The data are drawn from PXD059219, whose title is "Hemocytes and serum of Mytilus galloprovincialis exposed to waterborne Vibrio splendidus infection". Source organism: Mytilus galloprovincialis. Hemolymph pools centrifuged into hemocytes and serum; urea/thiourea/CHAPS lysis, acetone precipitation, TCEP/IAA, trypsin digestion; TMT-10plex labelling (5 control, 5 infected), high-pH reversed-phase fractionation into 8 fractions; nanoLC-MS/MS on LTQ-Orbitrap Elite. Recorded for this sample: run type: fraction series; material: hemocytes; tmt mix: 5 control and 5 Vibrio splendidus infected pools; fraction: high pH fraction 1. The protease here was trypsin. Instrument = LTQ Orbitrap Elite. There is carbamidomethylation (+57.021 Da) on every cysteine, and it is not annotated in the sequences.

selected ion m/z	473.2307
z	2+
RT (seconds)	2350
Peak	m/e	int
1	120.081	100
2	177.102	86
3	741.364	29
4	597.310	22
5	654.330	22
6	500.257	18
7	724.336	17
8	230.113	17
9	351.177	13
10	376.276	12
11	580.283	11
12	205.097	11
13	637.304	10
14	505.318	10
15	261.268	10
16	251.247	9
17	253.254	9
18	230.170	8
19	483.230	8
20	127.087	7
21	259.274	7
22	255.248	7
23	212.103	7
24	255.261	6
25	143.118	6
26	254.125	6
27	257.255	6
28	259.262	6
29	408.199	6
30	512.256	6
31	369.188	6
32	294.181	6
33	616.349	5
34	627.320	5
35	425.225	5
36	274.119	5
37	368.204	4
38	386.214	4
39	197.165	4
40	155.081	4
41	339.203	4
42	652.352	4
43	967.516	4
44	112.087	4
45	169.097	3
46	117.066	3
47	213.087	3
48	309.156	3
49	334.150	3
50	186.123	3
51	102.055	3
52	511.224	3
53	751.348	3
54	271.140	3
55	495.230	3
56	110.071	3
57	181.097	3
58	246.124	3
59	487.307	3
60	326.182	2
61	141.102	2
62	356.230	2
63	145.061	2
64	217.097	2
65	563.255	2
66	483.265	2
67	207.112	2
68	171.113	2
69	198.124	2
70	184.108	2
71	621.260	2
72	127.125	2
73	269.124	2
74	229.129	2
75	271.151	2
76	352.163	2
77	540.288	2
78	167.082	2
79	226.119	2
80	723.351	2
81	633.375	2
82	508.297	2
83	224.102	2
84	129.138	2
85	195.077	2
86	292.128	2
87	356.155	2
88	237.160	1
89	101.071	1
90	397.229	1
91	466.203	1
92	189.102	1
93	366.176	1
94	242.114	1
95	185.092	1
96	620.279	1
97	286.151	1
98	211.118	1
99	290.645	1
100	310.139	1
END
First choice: GFSGPNRPN 99%
Modifications: none; Formula: C40H60N14O13; Precursor error: +0.4 ppm; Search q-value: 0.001; Taxon: Mytilus galloprovincialis; Neutral mass: 944.447 Da
Annotation: 230.113 y(2); 386.214 y(3); 500.257 y(4); 597.310 y(5); 654.330 y(6); 741.364 y(7); 205.097 b(2); 292.128 b(3); 212.103 y(2)-H2O; 213.087 y(2)-NH3; 368.204 y(3)-H2O; 369.188 y(3)-NH3; 483.230 y(4)-NH3; 580.283 y(5)-NH3; 290.645 y(5)-NH3²⁺; 637.304 y(6)-NH3; 723.351 y(7)-H2O; 724.336 y(7)-NH3; 274.119 b(3)-H2O; 177.102 a(2); 117.066 int(SG-CO); 127.087 int(GP-CO); 145.061 int(SG); 155.081 int(GP); 224.102 int(SGP-H2O); 242.114 int(SGP); 269.124 int(GPN); 271.151 int(NR); 356.155 int(SGPN); 425.225 int(GPNR); 112.087 imm R-NH3; 120.081 imm F